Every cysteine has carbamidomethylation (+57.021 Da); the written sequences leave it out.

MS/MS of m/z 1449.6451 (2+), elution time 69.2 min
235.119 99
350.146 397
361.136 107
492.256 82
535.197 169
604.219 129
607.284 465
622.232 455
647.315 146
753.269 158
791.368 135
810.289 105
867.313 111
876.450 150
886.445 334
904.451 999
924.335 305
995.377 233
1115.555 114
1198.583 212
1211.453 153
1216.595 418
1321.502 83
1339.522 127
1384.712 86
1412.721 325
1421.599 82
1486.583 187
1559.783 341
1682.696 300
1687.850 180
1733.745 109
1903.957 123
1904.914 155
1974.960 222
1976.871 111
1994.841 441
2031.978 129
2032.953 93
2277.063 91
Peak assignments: 535.197 = y6, 622.232 = y7 +S, 753.269 = y8 +M, 810.289 = y9 +G, 867.313 = y10 +G, 924.335 = y11 +G, 995.377 = y12 +A, 1211.453 = y14 +SE, 1339.522 = y16 +GA, 1486.583 = y17 +F, 1682.696 = y19 +PV, 1994.841 = y23, 492.256 = b5, 607.284 = b6 +D, 791.368 = b8 +PS, 904.451 = b9 +L, 1115.555 = b12 +PGG, 1216.595 = b13 +T, 1412.721 = b15 +PV, 1559.783 = b16 +F, 1687.850 = b18 +GA, 1974.960 = b21 +SEA, 2031.978 = b22 +G, 2277.063 = b25 +GGM, 604.219 = y7-H2O, 1321.502 = y16-H2O, 886.445 = b9-H2O, 1198.583 = b13-H2O, 235.119 = internal-PH, 350.146 = internal-PHD, 361.136 = internal-SGTD, 647.315 = internal-PHDPSL
Leading candidate: GSLPHDPSLPGGTPVFGASEAGGGMSGTDGGE, confident, 99%
Modified residues: none | Molecular formula: C121H184N34O47S | Monoisotopic mass: 2897.2774 Da | Precursor error: -0.6 ppm | Backbone bonds with an ion: 16 of 31 | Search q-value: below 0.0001 | Species: Myxococcus xanthus | Observed mass: 2897.276 Da

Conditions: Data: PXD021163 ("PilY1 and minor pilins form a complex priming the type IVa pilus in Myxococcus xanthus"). The sample originates from Myxococcus xanthus DK 1622. Recorded for this sample: strain: DK1622 derivative. Protein cleavage by trypsin. Acquisition was done on Q Exactive.